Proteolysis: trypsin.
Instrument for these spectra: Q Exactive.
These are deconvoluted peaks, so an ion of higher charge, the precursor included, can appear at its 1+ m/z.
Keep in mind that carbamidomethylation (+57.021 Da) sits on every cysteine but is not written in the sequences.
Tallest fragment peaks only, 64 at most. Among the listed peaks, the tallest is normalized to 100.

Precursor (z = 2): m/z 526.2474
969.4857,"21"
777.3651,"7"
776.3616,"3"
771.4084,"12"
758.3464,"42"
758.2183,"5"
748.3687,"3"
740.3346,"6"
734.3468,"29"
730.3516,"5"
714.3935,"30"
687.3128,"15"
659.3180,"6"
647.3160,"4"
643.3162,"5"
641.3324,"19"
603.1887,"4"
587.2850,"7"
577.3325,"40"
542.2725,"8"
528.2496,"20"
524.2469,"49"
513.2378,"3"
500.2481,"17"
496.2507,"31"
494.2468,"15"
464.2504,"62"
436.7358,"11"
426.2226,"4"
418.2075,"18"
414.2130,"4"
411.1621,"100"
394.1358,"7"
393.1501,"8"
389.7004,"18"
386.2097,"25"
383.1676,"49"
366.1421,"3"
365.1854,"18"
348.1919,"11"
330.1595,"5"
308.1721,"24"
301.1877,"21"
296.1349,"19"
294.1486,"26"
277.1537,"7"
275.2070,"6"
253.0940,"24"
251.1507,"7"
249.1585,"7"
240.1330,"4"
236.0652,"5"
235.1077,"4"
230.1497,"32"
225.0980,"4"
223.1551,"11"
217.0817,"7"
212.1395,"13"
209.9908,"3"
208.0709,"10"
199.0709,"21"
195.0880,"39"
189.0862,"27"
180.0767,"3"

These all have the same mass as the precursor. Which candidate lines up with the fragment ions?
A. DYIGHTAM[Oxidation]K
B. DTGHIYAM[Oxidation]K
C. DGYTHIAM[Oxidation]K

Final answer: B, DTGHIYAM[Oxidation]K. Matched b and y ions per candidate: 4 for A, 11 for B and 5 for C.

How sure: 0.99
Explained peaks: 189.0862 = a2; 199.0709 = b2-H2O; 217.0817 = b2; 230.1497 = y2-CH4SO; 294.1486 = y2; 296.1349 = int(TGH); 301.1877 = y3-CH4SO; 308.1721 = int(GHI); 348.1919 = int(IYA); 365.1854 = y3; 383.1676 = a4; 386.2097 = y7-CH4SO^2; 389.7004 = y6^2; 393.1501 = b4-H2O; 411.1621 = b4; 414.2130 = int(HIY); 418.2075 = y7^2; 464.2504 = y4-CH4SO; 494.2468 = precursor-CH4SO^2; 496.2507 = a5; 524.2469 = b5; 528.2496 = y4; 577.3325 = y5-CH4SO; 641.3324 = y5; 659.3180 = a6; 687.3128 = b6; 714.3935 = y6-CH4SO; 730.3516 = a7; 740.3346 = b7-H2O; 758.3464 = b7